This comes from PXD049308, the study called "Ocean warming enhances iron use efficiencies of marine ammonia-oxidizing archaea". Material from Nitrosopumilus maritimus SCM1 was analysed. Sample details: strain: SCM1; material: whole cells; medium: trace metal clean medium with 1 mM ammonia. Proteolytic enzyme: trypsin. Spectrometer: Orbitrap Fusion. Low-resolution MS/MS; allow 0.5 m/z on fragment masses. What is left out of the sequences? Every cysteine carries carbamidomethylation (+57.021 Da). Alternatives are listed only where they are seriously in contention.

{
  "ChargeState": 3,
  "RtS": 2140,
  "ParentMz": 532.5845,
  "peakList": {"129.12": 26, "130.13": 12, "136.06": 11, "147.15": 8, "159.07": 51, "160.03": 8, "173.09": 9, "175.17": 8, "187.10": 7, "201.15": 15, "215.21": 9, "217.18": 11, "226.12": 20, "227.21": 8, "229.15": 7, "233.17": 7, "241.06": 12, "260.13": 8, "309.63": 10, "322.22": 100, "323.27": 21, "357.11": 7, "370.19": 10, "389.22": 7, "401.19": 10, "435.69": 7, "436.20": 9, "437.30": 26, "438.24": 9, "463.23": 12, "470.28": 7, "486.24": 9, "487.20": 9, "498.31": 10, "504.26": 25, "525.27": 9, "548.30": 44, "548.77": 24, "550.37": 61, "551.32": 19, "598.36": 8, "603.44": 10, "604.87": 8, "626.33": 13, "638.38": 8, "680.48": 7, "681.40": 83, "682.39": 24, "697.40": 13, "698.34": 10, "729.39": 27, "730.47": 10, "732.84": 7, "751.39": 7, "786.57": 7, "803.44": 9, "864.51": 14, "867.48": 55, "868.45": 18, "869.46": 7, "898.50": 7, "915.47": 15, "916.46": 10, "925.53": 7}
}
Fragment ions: 159.07: W immonium | 175.17: y1 | 260.13: b2 | 322.22: y2 | 437.30: y3 | 438.24: y3 M+1 | 486.24: b4-H2O | 487.20: b4-NH3 | 498.31: y7 2+ | 504.26: b4 | 550.37: y4 | 551.32: y4 M+1 | 681.40: y5 | 682.39: y5 M+1 | 729.39: b6 | 730.47: b6 M+1 | 732.84: y11 2+ | 867.48: y6 | 868.45: y6 M+1 | 898.50: b7-NH3 | 915.47: b7 | 916.46: b7 M+1
Best match: MKDEPQWMLDFR (0.99)
Molecular formula: C71H106N18O20S2
Theoretical neutral mass: 1594.7272 Da
Intensity explained: 56%
Observed mass: 1594.732 Da
Order taken from the database: D3-E4